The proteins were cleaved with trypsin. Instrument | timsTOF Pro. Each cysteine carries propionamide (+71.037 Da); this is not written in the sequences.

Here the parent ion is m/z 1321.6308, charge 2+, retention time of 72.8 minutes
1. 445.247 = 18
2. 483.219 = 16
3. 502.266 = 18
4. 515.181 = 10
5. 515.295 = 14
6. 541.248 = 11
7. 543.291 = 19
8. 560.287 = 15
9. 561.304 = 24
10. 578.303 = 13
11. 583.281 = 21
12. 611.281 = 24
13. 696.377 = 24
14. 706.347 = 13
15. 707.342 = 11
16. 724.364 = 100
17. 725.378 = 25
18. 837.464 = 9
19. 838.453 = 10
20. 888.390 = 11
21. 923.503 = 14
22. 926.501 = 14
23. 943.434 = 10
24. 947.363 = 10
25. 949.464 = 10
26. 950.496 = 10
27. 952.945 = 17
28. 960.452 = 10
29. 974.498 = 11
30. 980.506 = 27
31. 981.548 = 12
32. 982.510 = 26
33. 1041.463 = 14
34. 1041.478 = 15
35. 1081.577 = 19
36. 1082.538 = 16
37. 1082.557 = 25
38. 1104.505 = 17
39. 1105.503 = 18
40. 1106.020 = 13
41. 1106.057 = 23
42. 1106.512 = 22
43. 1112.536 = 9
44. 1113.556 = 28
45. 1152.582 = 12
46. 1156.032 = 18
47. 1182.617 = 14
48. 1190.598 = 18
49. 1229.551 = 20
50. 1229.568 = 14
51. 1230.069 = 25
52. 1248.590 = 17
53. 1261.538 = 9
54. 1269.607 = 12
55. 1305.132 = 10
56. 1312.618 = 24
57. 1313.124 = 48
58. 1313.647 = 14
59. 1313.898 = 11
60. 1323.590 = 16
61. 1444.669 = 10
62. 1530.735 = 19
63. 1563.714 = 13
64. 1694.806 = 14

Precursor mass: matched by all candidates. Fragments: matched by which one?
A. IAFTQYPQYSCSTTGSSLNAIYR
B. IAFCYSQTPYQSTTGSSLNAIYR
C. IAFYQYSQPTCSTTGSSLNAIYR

IAFTQYPQYSCSTTGSSLNAIYR, labeled A. b and y ions matched in the spectrum: 13 for A, 6 for B and 6 for C.

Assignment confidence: 99%
Peak labels: 923.503 is y8, 980.506 is y9, 1081.577 is y10, 1182.617 is y11, 1530.735 is y14, 1041.478 is y18++, 1105.503 is y19++, 1156.032 is y20++, 1229.568 is y21++, 561.304 is b5, 724.364 is b6, 949.464 is b8, 1112.536 is b9, 543.291 is b5-H2O, 706.347 is b6-H2O, 707.342 is b6-NH3, 1312.618 is p-H2O++, 1313.124 is p-NH3++, 1230.069 is y21++ 13C